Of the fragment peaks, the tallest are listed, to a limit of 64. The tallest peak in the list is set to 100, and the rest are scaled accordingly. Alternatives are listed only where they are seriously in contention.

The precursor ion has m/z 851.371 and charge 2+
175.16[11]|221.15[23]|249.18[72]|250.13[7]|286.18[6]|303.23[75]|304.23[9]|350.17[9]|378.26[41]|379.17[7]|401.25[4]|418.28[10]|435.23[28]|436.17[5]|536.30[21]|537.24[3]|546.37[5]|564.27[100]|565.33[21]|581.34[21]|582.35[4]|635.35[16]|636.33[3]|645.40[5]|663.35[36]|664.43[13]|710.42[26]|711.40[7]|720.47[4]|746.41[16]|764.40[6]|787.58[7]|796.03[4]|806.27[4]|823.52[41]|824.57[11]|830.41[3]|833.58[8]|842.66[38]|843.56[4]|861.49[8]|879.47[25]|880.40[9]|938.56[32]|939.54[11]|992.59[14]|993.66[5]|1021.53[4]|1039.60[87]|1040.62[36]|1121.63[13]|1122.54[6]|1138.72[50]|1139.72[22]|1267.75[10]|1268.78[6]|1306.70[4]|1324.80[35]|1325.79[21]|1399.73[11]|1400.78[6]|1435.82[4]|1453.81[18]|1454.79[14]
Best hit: [-17.0265]-QHEGEVTDLEYDQR (very high, 99%)
Modifications: cyclisation to pyroglutamate on the N-terminus; Elemental formula: C71H104N20O29; Share of listed intensity explained: 96%; Bond coverage: 12 of 13; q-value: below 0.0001; From protein: Transmembrane protein (TGRH88_083200, A0A7J6K6V1); Position in protein: 124-137; Organism: Toxoplasma gondii; Measured neutral mass: 1700.727 Da; Residues the ladder does not order: Y11-D12
Interpreted peaks:
y1 175.16
a2 221.15
b2 249.18
y2-17 286.18
y2 303.23
a3 350.17
b3 378.26
b3 M+1 379.17
y3-17 401.25
y3 or b4-17 418.28
b4 435.23
b4 M+1 436.17
a5 536.30
b5-18 546.37
b5 564.27
b5 M+1 565.33
y4 581.34
y4 M+1 582.35
a6 635.35
b6-18 645.40
b6 663.35
b6 M+1 664.43
y5 710.42
y5 M+1 711.40
b7-18 746.41
b7 764.40
y13(2+) 796.03
y6 823.52
y6 M+1 824.57
precursor-18(2+) 842.66
b8-18 861.49
b8 879.47
b8 M+1 880.40
y7 938.56
y7 M+1 939.54
b9 992.59
b9 M+1 993.66
y8-18 1021.53
y8 1039.60
y8 M+1 1040.62
b10 1121.63
b10 M+1 1122.54
y9 1138.72
y9 M+1 1139.72
y10 1267.75
y10 M+1 1268.78
y11-18 1306.70
y11 1324.80
y11 M+1 1325.79
b12 1399.73
b12 M+1 1400.78
y12-18 1435.82
y12 1453.81
y12 M+1 1454.79

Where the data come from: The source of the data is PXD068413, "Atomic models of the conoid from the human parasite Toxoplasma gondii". Taxonomy: Toxoplasma gondii. The sample was digested using trypsin. The peptides were measured on Orbitrap Eclipse. Fragment masses are of low resolution, good to about 0.5 m/z.